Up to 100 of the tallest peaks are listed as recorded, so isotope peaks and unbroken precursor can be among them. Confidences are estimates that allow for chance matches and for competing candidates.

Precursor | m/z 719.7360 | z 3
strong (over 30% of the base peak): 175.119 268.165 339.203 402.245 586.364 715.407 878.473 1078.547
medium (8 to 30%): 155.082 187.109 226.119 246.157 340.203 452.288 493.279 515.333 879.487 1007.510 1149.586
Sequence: VSVIGLPGALTAAEYEALGVAR - 0.99
Modifications: none; Chemical formula: C97H161N25O30; Mass error: +1.0 ppm; Share of listed intensity explained: 91%; Neutral mass: 2156.186 Da
Marked peaks:
m/z 155.082: internal PG
m/z 175.119: y1
m/z 187.109: b2
m/z 226.119: internal PGA
m/z 246.157: y2
m/z 268.165: b3-H2O
m/z 339.203: internal LPGA
m/z 402.245: y4
m/z 515.333: y5
m/z 586.364: y6
m/z 715.407: y7
m/z 878.473: y8
m/z 1007.510: y9
m/z 1078.547: y10
m/z 1149.586: y11

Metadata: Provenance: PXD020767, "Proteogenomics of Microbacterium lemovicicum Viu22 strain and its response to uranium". Source species: Microbacterium sp. LEw-1055. Enzyme: trypsin. The spectra were recorded on Q Exactive HF.